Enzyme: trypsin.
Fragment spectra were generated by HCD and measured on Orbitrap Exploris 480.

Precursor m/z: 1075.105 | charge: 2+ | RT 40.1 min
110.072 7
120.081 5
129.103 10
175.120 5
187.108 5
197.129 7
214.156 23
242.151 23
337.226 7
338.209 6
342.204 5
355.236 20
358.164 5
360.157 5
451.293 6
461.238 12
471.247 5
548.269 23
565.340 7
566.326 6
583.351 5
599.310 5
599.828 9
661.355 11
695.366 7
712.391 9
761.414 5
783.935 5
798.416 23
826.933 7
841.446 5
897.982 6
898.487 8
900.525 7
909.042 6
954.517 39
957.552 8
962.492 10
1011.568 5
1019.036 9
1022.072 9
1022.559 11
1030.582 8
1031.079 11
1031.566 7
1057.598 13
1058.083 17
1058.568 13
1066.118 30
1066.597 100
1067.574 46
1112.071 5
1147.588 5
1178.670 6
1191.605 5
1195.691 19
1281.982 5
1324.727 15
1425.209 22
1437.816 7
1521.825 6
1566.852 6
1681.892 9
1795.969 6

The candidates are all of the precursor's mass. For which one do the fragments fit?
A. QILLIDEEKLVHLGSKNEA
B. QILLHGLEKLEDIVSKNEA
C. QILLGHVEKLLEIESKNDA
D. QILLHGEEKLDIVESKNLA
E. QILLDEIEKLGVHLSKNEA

Answer: E, QILLDEIEKLGVHLSKNEA.

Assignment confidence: 0.99
Annotated peaks:
461.238	y4
548.269	y5 +S
661.355	y6 +L
798.416	y7 +H
1324.727	y12
1437.816	y13 +I
1566.852	y14 +E
783.935	y14 2+
1681.892	y15 +D
841.446	y15 2+
897.982	y16 2+ +L
242.151	b2 +QI
355.236	b3 +L
583.351	b5 +LD
712.391	b6 +E
954.517	b8 +IE
1195.691	b10 +KL
909.042	b16 2+
1030.582	b18 2+ +NE
337.226	b3-H2O
338.209	b3-NH3
451.293	b4-NH3
565.340	b5-H2O
566.326	b5-NH3
695.366	b6-NH3
1178.670	b10-NH3
900.525	b16-NH3 2+
957.552	b17-NH3 2+
1022.072	b18-NH3 2+
214.156	a2
1066.597	prec-NH3 2+
342.204	internal LLD
358.164	internal LDE
471.247	internal LLDE
110.072	imm. H
898.487	y16 2+ M+1
1031.079	b18 2+ M+1